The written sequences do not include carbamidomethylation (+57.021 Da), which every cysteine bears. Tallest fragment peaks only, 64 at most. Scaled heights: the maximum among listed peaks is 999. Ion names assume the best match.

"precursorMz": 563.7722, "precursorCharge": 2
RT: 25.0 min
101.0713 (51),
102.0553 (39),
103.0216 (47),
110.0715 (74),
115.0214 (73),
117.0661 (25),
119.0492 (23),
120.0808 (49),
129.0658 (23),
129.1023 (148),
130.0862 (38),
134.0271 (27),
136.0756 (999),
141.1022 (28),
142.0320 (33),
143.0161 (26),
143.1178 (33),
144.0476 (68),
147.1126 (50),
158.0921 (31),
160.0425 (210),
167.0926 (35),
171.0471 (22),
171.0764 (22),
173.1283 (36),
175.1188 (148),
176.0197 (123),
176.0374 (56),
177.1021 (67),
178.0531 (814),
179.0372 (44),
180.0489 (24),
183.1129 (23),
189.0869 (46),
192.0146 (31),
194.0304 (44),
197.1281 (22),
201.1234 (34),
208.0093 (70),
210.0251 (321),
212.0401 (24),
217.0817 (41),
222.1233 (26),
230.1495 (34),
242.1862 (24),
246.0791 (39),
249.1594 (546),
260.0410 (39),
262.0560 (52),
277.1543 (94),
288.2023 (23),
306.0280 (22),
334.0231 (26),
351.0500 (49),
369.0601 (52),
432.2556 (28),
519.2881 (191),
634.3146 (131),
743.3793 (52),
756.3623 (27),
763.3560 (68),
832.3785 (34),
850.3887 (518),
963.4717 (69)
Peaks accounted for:
136.0756  imm Y
249.1594  a2
850.3887  y8
519.2881  y5
175.1188  y1
634.3146  y6
277.1543  b2
963.4717  y9
763.3560  y7
189.0869  SE-CO internal
217.0817  SE internal
102.0553  imm E
173.1283  LS-CO internal
832.3785  y8-H2O
201.1234  LS internal
158.0921  y1-NH3
432.2556  y4
288.2023  y2
183.1129  LS-H2O internal
Candidates, best first:
  YLSEDSGSLR | confident, 99%
Molecular formula: C47H75N13O19
Theoretical neutral mass: 1125.5302 Da
Precursor mass error: -0.3 ppm
Explained intensity: 49%
Backbone bonds with an ion: 8 of 9
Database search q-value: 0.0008
Measured neutral mass: 1125.530 Da
Order taken from the database: G7-S8

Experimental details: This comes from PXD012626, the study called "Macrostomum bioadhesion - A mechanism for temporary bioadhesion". Derived from Macrostomum lignano. Recorded for this sample: strain: DV1; material: adhesive footprints. The proteins underwent trypsin digestion. The peptide ions were fragmented by HCD; the mass spectrometer was Q Exactive.